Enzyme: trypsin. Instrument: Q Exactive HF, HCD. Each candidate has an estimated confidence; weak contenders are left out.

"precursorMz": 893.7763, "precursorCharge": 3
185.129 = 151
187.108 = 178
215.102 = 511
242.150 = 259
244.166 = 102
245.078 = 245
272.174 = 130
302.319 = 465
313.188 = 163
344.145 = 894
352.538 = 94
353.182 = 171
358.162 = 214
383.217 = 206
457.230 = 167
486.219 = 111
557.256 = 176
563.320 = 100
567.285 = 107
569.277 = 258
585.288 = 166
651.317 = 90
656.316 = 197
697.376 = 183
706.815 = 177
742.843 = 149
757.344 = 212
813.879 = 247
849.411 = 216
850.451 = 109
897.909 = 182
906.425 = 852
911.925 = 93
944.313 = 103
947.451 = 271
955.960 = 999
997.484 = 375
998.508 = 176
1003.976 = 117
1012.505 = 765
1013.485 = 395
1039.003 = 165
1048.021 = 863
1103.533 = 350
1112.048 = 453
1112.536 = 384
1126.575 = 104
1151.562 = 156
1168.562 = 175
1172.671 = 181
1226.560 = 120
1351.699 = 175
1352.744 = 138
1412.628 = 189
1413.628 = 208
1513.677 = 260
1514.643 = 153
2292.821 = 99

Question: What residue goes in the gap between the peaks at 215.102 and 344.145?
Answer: Taking the difference yields 129.043, in agreement with glutamate (E), residue mass 129.043.

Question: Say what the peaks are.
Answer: {"y3 +HAR": 383.22, "y5 +GE": 569.28, "y6 +K": 697.38, "y8 +HY": 997.48, "y9 +D": 1112.54, "y10 +N": 1226.56, "y12 +GE": 1412.63, "y12++": 706.82, "y13 +T": 1513.68, "y13++": 757.34, "y14++ +L": 813.88, "y15++ +A": 849.41, "y16++ +N": 906.43, "y17++ +V": 955.96, "y18++ +L": 1012.51, "y19++ +A": 1048.02, "y20++ +Q": 1112.05, "b2 +VD": 215.10, "b3 +E": 344.15, "b4 +L": 457.23, "b5 +Q": 585.29, "b6 +A": 656.32, "y16-NH3++": 897.91, "y17-NH3++": 947.45, "y18-NH3++": 1003.98, "y19-H2O++": 1039.00, "y20-NH3++": 1103.53, "b5-H2O": 567.29, "b8-H2O": 850.45, "a2": 187.11, "int(AL)": 185.13, "int(LQ)": 242.15, "int(DE)": 245.08, "int(LQA)": 313.19, "int(DEL)": 358.16, "int(DELQ)": 486.22, "y12 isotope": 1413.63}

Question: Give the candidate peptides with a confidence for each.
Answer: VDELQALVNALTGENDHYKGEHAR, very high, 99%

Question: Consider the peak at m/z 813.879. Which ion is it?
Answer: The ion y14++ gives the peak at m/z 813.879; it corresponds to the last 14 residues (LTGENDHYKGEHAR), charge 2+.

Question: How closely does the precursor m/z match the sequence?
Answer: Theory gives m/z 893.7756; the error is then +0.8 ppm.

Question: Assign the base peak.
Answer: mz=955.960; ion=y17++; description=the last 17 residues (VNALTGENDHYKGEHAR), charge 2+